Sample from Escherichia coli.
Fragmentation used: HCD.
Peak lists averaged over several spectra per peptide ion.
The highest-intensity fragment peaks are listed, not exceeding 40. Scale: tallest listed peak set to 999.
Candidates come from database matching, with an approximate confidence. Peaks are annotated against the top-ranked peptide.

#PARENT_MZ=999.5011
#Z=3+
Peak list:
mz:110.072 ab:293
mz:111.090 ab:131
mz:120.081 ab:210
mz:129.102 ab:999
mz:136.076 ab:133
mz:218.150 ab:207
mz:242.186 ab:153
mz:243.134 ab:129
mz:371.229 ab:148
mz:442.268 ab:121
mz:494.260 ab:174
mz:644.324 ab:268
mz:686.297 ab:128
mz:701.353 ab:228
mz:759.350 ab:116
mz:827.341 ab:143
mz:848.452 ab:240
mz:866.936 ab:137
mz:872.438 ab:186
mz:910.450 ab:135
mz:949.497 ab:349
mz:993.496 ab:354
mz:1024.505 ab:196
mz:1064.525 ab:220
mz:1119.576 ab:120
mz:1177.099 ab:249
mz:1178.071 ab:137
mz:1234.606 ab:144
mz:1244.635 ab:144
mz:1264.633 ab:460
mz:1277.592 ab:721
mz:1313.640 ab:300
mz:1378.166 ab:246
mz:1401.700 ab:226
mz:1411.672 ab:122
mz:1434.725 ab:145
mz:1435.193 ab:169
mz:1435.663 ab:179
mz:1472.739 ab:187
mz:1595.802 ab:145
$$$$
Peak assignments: y2 = 218.150 | y4 = 494.260 | y7 = 848.452 | y8 = 949.497 | y9 = 1064.525 | y12 = 1401.700 | y12^2+ = 701.353 | y13 = 1472.739 | y19^2+ = 1119.576 | y20^2+ = 1177.099 | y21^2+ = 1234.606 | y23^2+ = 1313.640 | y24^2+ = 1378.166 | b2 = 242.186 | b3 = 371.229 | b4 = 442.268 | b6 = 644.324 | b7 = 759.350 | b8 = 872.438 | b12 = 1411.672 | b14 = 1595.802 | b15^2+ = 866.936 | b16^2+ = 910.450 | b18^2+ = 1024.505 | y1-H2O = 129.102 | precursor-H2O^3+ = 993.496 | internal-LE = 243.134 | imm. H = 110.072 | imm. F = 120.081 | imm. Y = 136.076
Interpretation: KLEASN(deam)DIYQTFIAHSIDTPEKFEAK
Match probability: 99%
Explained intensity: 74% | Bond coverage: 17 of 25 | Residues whose order the peaks leave open: K1-L2, Y9-F12, P20-K22, F23-E24, A25-K26